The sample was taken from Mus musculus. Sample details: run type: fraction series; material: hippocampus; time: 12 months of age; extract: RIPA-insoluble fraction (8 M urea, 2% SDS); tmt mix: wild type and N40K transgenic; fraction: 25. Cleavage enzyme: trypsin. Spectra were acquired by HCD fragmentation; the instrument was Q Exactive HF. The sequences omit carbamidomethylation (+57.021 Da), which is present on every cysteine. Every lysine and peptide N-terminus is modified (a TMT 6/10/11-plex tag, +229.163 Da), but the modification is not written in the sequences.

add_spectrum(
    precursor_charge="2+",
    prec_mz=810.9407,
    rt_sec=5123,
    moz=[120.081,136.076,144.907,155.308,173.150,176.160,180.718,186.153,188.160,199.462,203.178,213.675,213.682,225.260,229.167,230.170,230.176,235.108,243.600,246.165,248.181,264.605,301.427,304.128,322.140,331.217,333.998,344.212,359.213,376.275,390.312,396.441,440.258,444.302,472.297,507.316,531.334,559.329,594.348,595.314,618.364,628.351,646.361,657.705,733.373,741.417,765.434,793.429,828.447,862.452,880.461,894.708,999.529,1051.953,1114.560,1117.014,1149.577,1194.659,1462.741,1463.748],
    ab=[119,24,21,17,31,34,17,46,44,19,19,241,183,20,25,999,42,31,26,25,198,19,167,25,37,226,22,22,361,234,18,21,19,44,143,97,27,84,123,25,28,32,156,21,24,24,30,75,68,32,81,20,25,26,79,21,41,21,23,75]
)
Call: ELSSFSFSMK
Certainty: high
Close rivals: none
Molecular formula: C68[13C]8H119N13[15N]2O21S | Calculated mass: 1619.8635 Da | Share of listed intensity explained: 67% | Order taken from the database: none
Fragment assignments: imm. F at 120.081, tag ion at 230.170, internal SF at 235.108, internal SSF-H2O at 304.128, internal SSF at 322.140, a1 at 331.217, b1 at 359.213, y1 at 376.275, a2 at 444.302, b2 at 472.297, y2 at 507.316, a3 at 531.334, b3 at 559.329, y3 at 594.348, a4 at 618.364, b4-H2O at 628.351, b4 at 646.361, y4 at 741.417, a5 at 765.434, b5 at 793.429, y5 at 828.447, b6-H2O at 862.452, b6 at 880.461, b8 at 1114.560, y8 at 1149.577